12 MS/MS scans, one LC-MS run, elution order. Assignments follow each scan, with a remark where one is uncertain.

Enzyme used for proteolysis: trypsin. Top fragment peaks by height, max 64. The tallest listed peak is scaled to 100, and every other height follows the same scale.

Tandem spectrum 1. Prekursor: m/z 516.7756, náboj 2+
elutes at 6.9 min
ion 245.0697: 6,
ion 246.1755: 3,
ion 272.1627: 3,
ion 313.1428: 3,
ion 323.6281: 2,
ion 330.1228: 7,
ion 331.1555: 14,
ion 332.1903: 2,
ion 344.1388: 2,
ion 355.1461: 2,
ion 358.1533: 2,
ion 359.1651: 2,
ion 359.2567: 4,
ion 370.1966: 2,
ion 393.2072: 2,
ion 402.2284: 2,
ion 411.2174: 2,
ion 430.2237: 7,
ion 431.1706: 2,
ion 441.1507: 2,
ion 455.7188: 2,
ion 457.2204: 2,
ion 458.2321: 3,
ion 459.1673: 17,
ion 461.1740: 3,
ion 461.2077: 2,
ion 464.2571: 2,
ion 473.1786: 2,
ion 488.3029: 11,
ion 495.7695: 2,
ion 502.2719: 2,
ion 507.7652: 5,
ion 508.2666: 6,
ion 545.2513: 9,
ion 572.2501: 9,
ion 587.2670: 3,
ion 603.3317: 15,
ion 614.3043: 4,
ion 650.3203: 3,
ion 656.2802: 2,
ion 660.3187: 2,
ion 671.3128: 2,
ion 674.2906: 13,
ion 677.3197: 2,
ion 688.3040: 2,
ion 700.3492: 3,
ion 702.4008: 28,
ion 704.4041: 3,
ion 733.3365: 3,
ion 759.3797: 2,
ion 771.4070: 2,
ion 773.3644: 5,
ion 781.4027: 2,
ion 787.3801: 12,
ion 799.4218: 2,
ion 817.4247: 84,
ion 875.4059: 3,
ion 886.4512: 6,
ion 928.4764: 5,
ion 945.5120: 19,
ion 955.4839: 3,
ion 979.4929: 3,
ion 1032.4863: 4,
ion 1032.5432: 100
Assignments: 246.18 -> y2 +VK | 359.26 -> y3 +I | 488.30 -> y4 +E | 603.33 -> y5 +D | 702.40 -> y6 +V | 817.42 -> y7 +D | 945.51 -> y8 +K | 331.16 -> b3 +SKD | 430.22 -> b4 +V | 545.25 -> b5 +D | 674.29 -> b6 +E | 787.38 -> b7 +I | 886.45 -> b8 +V | 799.42 -> y7-H2O | 928.48 -> y8-NH3 | 464.26 -> y8-H2O 2+ | 313.14 -> b3-H2O | 656.28 -> b6-H2O | 402.23 -> a4 | 759.38 -> a7 | 507.77 -> parent-H2O 2+ | 508.27 -> parent-NH3 2+ | 1032.54 -> parent | 459.17 -> DVDE internal
Leading candidate: SKDVDEIVK
Est. probability: 99%
Lower-ranked matches: none found
PTMs: none
Chemical formula: C44H77N11O17
Calculated mass: 1031.5499 Da

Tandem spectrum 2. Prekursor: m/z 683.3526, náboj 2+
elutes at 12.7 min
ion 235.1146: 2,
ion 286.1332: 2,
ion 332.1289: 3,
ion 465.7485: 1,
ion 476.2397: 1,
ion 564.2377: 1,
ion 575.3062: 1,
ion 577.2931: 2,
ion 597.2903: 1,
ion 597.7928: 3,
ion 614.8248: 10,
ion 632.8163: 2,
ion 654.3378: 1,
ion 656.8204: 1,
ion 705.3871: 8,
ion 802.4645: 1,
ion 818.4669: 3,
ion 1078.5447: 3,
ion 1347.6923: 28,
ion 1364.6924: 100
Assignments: 476.24 -> y4 | 575.31 -> y5 +V | 802.46 -> y7 +KV | 614.82 -> y11 2+ | 235.11 -> b2 +HP | 564.24 -> b5 +DVD | 332.13 -> b3-H2O
Leading candidate: HPDVDKVVEATR
Est. probability: 90%
Lower-ranked matches: none found
PTMs: none
Chemical formula: C58H96N18O20
Calculated mass: 1364.7048 Da

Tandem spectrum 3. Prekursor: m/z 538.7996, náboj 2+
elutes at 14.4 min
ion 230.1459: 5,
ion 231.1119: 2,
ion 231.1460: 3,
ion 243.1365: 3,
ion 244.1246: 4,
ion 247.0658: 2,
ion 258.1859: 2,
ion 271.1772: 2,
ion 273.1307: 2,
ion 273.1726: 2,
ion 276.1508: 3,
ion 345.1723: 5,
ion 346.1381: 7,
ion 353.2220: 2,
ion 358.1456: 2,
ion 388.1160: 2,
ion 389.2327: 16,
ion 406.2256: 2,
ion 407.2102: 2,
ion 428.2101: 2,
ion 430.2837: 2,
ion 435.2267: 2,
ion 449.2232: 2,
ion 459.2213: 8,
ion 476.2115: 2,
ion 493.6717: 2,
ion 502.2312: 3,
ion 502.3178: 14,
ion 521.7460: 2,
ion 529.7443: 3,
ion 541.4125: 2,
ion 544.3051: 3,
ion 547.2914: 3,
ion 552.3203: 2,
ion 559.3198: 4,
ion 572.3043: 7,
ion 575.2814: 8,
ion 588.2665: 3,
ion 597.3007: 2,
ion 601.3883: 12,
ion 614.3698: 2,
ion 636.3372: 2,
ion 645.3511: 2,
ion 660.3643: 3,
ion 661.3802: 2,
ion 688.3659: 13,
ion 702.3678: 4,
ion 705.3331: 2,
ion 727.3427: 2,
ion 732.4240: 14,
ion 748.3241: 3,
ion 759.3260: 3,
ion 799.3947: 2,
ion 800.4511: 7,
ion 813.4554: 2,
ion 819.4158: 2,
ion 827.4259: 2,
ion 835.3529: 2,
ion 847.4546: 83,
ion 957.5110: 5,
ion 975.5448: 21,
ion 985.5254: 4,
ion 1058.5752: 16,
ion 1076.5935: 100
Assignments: 276.15 -> y2 +EK | 389.23 -> y3 +L | 502.32 -> y4 +I | 601.39 -> y5 +V | 732.42 -> y6 +M | 847.45 -> y7 +D | 975.54 -> y8 +K | 230.15 -> b2 +TK | 345.17 -> b3 +D | 476.21 -> b4 +M | 575.28 -> b5 +V | 688.37 -> b6 +I | 660.36 -> a6 | 1076.59 -> parent | 231.11 -> MV internal | 244.12 -> KD internal | 346.14 -> DMV internal | 459.22 -> DMVI internal
Leading candidate: TKDMVILEK
Est. probability: 99%
Lower-ranked matches: none found
PTMs: none
Chemical formula: C47H85N11O15S
Calculated mass: 1075.5947 Da

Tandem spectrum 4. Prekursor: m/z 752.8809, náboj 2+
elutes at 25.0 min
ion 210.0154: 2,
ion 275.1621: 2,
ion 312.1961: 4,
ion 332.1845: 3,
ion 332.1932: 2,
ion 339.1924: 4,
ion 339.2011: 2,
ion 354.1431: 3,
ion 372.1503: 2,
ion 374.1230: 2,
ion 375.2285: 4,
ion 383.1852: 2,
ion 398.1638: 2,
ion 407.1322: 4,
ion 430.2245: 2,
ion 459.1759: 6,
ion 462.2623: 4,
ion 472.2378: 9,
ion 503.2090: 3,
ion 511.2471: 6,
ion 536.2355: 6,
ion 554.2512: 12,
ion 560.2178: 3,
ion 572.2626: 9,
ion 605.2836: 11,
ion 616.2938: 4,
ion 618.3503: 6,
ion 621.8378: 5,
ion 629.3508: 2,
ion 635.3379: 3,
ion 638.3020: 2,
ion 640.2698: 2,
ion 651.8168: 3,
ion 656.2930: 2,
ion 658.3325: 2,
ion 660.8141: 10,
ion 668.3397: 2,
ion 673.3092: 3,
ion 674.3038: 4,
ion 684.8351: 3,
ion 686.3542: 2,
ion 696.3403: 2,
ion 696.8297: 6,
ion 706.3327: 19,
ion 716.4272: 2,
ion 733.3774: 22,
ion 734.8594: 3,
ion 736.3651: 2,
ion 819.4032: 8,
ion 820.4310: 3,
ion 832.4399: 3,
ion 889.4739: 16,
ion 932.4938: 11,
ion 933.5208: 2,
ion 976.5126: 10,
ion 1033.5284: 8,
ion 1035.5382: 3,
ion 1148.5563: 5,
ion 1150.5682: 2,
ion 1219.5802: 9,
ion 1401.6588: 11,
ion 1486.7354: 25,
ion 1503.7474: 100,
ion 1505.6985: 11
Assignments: 375.23 -> y3 +VTR | 462.26 -> y4 +S | 618.35 -> y6 +GV | 733.38 -> y7 +D | 832.44 -> y8 +V | 889.47 -> y9 +G | 976.51 -> y10 +S | 1033.53 -> y11 +G | 1148.56 -> y12 +D | 1219.58 -> y13 +A | 660.81 -> y14 2+ +T | 696.34 -> y15 2+ +A | 472.24 -> b5 | 616.29 -> b7 +GS | 673.31 -> b8 +G | 651.82 -> y14-H2O 2+ | 339.20 -> b4-H2O | 511.25 -> b6-H2O
Leading candidate: IATADGSGVDGVSVTR
Est. probability: 99%
Lower-ranked matches: none found
PTMs: none
Chemical formula: C61H105N19O25
Calculated mass: 1503.7529 Da

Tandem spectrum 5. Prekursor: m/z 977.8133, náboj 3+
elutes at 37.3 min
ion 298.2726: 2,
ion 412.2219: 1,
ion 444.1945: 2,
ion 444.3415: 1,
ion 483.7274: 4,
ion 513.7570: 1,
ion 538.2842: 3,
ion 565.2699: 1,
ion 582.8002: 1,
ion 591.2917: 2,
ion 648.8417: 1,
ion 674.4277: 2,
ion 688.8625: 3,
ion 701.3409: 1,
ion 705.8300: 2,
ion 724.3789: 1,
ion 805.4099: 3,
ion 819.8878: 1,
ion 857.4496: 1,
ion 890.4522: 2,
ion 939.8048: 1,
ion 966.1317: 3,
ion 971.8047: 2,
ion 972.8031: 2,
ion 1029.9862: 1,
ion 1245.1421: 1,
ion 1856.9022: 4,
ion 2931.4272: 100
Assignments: 819.89 -> y16 2+ | 701.34 -> b7 | 483.73 -> b9 2+ +QH | 805.41 -> b16 2+ | 688.86 -> b13-H2O 2+ | 724.38 -> b14-H2O 2+ | 971.80 -> parent-H2O 3+ | 2931.43 -> parent
Leading candidate: DLGTGKEQHITITAGSNMSDSDIDKAVK
Est. probability: 60%
Lower-ranked matches: none found

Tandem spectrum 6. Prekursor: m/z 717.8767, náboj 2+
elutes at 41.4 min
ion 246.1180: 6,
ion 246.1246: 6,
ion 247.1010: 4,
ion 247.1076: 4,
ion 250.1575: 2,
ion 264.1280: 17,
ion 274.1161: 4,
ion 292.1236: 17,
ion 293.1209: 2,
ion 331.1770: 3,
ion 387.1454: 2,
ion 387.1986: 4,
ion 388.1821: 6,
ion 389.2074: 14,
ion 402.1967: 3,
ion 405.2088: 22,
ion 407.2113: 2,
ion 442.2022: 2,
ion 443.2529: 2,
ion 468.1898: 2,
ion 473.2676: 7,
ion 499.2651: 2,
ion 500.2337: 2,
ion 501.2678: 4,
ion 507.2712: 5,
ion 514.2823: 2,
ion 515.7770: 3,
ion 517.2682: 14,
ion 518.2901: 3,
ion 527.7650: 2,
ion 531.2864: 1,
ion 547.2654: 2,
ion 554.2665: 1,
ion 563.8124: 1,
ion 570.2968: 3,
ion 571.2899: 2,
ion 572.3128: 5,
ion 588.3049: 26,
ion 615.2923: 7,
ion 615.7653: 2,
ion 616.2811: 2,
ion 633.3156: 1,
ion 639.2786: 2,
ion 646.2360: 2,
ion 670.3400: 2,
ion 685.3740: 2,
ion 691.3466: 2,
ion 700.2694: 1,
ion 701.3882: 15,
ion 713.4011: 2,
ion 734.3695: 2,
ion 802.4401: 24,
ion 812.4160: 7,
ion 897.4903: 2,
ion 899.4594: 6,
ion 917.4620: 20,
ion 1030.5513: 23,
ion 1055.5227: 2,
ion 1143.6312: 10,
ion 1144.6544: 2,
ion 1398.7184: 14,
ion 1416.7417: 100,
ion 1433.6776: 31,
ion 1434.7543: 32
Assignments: 389.21 -> y4 | 517.27 -> y5 +Q | 588.30 -> y6 +A | 701.39 -> y7 +I | 802.44 -> y8 +T | 917.46 -> y9 +D | 1030.55 -> y10 +I | 515.78 -> y10 2+ | 1143.63 -> y11 +I | 572.31 -> y11 2+ | 292.12 -> b2 +QY | 405.21 -> b3 +I | 518.29 -> b4 +I | 633.32 -> b5 +D | 734.37 -> b6 +T | 500.23 -> y5-NH3 | 571.29 -> y6-NH3 | 899.46 -> y9-H2O | 507.27 -> y10-NH3 2+ | 563.81 -> y11-NH3 2+ | 274.12 -> b2-H2O | 387.20 -> b3-H2O | 388.18 -> b3-NH3 | 501.27 -> b4-NH3 | 616.28 -> b5-NH3 | 264.13 -> a2 | 1434.75 -> parent
Leading candidate: QYIIDTIAQGGQK
Est. probability: 99%
Lower-ranked matches: none found
PTMs: none
Chemical formula: C63H103N17O21
Calculated mass: 1433.7514 Da

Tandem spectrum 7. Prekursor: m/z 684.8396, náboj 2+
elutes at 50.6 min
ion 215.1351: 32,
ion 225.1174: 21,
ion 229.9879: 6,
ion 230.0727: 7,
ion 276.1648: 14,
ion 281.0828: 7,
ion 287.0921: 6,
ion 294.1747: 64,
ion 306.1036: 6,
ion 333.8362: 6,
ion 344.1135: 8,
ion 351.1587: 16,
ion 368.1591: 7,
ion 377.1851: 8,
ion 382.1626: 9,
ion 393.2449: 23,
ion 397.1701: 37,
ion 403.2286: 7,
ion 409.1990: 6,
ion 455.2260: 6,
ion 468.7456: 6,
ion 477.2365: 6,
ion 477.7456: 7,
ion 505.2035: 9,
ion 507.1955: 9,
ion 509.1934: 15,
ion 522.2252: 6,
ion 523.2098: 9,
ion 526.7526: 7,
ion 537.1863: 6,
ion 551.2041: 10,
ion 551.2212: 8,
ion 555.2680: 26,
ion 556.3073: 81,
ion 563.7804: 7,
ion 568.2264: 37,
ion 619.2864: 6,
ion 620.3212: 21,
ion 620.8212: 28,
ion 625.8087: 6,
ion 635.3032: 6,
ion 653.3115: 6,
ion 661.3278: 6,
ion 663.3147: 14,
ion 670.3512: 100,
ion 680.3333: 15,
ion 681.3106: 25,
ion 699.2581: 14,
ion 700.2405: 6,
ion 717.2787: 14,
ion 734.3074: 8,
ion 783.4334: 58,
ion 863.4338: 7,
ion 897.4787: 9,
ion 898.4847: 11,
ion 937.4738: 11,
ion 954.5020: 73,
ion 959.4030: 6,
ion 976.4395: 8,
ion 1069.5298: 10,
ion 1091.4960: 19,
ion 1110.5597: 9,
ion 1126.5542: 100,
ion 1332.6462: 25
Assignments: 393.24 -> y3 +VFK | 556.31 -> y4 +Y | 670.35 -> y5 +N | 783.43 -> y6 +L | 897.48 -> y7 +N | 954.50 -> y8 +G | 1069.53 -> y9 +D | 1126.55 -> y10 +G | 563.78 -> y10 2+ | 620.32 -> y11 2+ +I | 976.44 -> b9 | 937.47 -> y8-NH3 | 526.75 -> y9-NH3 2+ | 555.27 -> y10-NH3 2+ | 397.17 -> b4-H2O | 568.23 -> b6-H2O | 681.31 -> b7-H2O | 959.40 -> b9-NH3 | 215.14 -> a2 | 620.82 -> y11 2+ isotope
Leading candidate: EIGDGNLNYVFK
Est. probability: 99%
Lower-ranked matches: none found
PTMs: none
Chemical formula: C62H93N15O20
Calculated mass: 1367.6721 Da

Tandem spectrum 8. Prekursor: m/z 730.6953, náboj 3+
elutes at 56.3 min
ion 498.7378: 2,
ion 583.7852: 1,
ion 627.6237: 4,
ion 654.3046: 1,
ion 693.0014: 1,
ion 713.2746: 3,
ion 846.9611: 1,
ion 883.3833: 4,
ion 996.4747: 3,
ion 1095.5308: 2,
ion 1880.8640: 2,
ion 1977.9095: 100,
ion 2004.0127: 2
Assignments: 996.47 -> y8 | 498.74 -> y8 2+ | 583.79 -> y10 2+ +AV | 1880.86 -> y16 | 627.62 -> y16 3+ | 1977.91 -> y17 +P | 693.00 -> y18 3+ +V | 1095.53 -> b10 | 713.27 -> PPEEME internal
Leading candidate: IVPPEEMEVAVFSDDKQTR
Est. probability: 90%
Lower-ranked matches: none found
PTMs: none
Chemical formula: C95H152N24O33S
Calculated mass: 2189.0674 Da

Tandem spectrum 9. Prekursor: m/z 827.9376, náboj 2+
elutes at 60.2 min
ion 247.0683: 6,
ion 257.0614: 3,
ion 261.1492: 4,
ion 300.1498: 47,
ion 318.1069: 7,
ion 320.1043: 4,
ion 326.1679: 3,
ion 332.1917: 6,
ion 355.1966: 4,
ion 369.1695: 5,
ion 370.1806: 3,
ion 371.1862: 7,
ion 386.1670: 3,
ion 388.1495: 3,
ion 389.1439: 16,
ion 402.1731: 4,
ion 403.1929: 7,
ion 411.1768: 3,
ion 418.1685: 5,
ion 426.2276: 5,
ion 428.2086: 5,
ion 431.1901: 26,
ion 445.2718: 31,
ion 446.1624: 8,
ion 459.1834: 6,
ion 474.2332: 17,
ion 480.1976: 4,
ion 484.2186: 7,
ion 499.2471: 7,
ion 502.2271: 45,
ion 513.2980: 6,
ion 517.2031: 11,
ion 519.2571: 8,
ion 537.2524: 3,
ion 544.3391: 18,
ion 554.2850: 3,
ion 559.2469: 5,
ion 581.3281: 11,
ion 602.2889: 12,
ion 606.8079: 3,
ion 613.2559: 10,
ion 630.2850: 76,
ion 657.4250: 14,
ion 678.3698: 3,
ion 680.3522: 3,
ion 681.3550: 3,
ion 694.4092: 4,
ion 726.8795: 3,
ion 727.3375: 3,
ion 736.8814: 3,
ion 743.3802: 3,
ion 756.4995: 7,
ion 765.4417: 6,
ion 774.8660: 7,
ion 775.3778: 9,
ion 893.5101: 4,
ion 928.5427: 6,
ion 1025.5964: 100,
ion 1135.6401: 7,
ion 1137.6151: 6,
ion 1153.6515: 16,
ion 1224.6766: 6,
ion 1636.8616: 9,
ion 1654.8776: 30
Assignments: 261.15 -> y2 +NK | 332.19 -> y3 +A | 445.27 -> y4 +L | 544.34 -> y5 +V | 657.43 -> y6 +I | 756.50 -> y7 +V | 928.54 -> y9 +GD | 1025.60 -> y10 +P | 513.30 -> y10 2+ | 1153.65 -> y11 +Q | 1224.68 -> y12 +A | 678.37 -> y13 2+ +M | 300.15 -> b3 +ALD | 431.19 -> b4 +M | 502.23 -> b5 +A | 630.29 -> b6 +Q | 727.34 -> b7 +P | 1135.64 -> y11-H2O | 726.88 -> y14-H2O 2+ | 484.22 -> b5-H2O | 613.26 -> b6-NH3 | 474.23 -> a5 | 602.29 -> a6 | 1654.88 -> parent | 318.11 -> DMA internal | 446.16 -> DMAQ internal | 581.33 -> PGDVIV internal
Leading candidate: ALDMAQPGDVIVLANK
Est. probability: 99%
Lower-ranked matches: none found
PTMs: none
Chemical formula: C72H123N19O23S
Calculated mass: 1653.8760 Da

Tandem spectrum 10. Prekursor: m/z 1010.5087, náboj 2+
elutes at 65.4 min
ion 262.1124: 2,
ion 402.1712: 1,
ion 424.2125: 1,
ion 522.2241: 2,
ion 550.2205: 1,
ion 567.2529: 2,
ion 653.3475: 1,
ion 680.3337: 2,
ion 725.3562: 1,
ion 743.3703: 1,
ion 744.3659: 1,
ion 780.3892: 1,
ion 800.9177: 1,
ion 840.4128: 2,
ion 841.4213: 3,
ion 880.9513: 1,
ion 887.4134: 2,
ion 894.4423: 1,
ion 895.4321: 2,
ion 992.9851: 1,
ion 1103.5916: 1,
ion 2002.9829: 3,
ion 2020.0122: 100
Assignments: 743.37 -> y7 | 840.41 -> y8 +P | 800.92 -> y15 2+ | 262.11 -> b2 +NF | 567.25 -> b5 +SAF | 680.33 -> b6 +I | 894.44 -> b8 +VD | 725.36 -> y7-H2O | 402.17 -> b4-H2O | 550.22 -> b5-NH3 | 2020.01 -> parent
Leading candidate: NFSAFIVDKGTPGFSFGTK
Est. probability: 90%
Lower-ranked matches: none found
PTMs: none
Chemical formula: C95H138N22O27
Calculated mass: 2019.0102 Da

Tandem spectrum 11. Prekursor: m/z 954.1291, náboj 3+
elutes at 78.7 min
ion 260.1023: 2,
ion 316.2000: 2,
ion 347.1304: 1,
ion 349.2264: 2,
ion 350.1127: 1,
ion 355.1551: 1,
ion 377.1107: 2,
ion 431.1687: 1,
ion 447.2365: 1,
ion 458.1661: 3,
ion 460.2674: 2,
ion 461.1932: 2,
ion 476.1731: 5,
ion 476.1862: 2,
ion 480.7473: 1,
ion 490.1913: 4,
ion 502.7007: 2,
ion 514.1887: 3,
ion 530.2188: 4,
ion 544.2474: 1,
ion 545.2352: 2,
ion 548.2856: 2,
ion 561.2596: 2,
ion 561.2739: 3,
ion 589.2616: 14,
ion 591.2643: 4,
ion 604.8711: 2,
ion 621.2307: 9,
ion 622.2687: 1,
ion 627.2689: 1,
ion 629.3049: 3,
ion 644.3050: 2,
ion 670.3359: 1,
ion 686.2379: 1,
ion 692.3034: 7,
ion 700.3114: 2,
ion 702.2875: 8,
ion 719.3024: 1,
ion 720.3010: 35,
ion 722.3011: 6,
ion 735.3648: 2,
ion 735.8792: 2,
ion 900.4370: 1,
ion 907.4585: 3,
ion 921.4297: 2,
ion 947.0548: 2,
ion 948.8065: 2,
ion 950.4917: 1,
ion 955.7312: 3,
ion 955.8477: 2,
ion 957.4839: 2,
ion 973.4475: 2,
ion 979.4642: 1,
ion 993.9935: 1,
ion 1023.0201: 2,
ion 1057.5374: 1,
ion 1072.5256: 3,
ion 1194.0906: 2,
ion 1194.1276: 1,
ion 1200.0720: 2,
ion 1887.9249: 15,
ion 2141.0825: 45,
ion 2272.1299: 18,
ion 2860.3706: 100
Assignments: 1887.92 -> y17 | 993.99 -> y18 2+ +V | 2141.08 -> y20 +PG | 2272.13 -> y21 +M | 260.10 -> b2 +VC(cam) | 347.13 -> b3 +S | 476.19 -> b4 +E | 589.26 -> b5 +L | 720.30 -> b6 +M | 973.45 -> b9 +PGV | 458.17 -> b4-H2O | 702.29 -> b6-H2O | 692.30 -> a6 | 2860.37 -> parent | 377.11 -> C(cam)SE internal | 490.19 -> C(cam)SEL internal
Leading candidate: VC(cam)SELMPGVPQVAVFDTAFHQTMPAK
Est. probability: 60%
Lower-ranked matches: none found

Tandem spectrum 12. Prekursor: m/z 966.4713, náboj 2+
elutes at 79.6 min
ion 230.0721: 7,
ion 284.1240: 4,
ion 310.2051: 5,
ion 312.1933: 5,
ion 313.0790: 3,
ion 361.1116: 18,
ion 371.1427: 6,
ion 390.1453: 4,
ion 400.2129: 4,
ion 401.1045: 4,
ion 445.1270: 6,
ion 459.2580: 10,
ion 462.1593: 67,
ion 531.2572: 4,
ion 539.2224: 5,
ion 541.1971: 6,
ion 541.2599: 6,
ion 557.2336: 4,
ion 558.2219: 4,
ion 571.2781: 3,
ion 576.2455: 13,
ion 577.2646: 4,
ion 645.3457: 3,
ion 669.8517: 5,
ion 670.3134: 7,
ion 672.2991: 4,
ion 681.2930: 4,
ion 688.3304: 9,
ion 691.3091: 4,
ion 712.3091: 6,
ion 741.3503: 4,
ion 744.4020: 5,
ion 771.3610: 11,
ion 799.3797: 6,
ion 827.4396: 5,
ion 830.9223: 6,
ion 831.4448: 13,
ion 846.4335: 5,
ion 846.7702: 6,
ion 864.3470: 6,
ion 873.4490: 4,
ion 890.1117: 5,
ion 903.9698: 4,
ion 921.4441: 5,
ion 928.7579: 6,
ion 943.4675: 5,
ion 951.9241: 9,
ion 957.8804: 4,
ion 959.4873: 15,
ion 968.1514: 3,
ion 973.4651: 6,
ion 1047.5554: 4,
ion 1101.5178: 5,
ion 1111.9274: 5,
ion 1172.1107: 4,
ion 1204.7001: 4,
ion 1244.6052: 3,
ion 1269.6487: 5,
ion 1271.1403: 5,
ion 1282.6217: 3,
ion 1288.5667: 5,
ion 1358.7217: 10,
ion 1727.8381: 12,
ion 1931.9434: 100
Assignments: 744.40 -> y7 | 831.44 -> y8 +S | 959.49 -> y9 +Q | 1244.61 -> y12 +ADV | 688.33 -> b6 | 973.47 -> b9 +ADV | 1101.52 -> b10 +Q | 557.23 -> b5-H2O | 670.31 -> b6-H2O | 741.35 -> b7-H2O | 1931.94 -> parent
Leading candidate: SWDSVLADVQSGIDRVNA
Est. probability: 60%
Lower-ranked matches: none found